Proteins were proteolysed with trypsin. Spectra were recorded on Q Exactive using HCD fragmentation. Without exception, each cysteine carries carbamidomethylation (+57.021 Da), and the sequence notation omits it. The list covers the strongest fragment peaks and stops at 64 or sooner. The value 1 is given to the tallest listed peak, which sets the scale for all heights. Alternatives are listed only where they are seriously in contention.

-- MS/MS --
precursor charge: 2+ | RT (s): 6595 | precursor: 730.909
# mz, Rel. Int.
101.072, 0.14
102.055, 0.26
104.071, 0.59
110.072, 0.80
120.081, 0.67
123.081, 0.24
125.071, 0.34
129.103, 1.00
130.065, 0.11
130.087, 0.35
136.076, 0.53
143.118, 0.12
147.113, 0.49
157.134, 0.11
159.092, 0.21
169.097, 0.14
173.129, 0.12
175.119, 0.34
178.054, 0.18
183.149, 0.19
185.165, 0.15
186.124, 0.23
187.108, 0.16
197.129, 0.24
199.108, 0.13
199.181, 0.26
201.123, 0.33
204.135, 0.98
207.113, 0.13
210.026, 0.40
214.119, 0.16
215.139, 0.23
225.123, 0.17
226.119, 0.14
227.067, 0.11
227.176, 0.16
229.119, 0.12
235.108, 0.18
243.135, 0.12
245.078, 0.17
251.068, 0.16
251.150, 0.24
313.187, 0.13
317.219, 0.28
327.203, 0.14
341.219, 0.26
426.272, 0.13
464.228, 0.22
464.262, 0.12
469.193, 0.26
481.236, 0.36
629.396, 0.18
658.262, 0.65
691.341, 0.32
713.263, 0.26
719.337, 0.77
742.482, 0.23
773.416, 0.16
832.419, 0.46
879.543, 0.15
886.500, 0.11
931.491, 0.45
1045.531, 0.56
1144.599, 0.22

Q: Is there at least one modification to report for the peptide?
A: Reportable modification: yes; cyclisation to pyroglutamate on the N-terminus.

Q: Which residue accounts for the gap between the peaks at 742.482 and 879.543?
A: The peaks are 137.061 apart, matching histidine (H) with residue mass 137.059.

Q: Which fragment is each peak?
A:
147.113  y1
204.135  y2
317.219  y3
629.396  y6
742.482  y7
879.543  y8
225.123  b2
469.193  b4
719.337  b6
832.419  b7
931.491  b8
1045.531  b9
1144.599  b10
129.103  y1-H2O
130.087  y1-NH3
186.124  y2-H2O
187.108  y2-NH3
207.113  b2-H2O
197.129  a2
691.341  a6
313.187  VNV internal
327.203  LVN internal
426.272  LVNV internal
464.262  HLVN internal
101.072  Q immonium
102.055  E immonium
110.072  H immonium

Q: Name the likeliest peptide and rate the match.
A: (-17.03)-QLEDLHLVNVLGK
Confidence: confident

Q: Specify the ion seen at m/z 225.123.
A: At m/z 225.123: b2, corresponding to the first 2 residues (QL), charge 1+.

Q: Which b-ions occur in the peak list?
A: b2, b4, b6, b7, b8, b9 and b10.

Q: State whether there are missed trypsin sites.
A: Zero missed sites.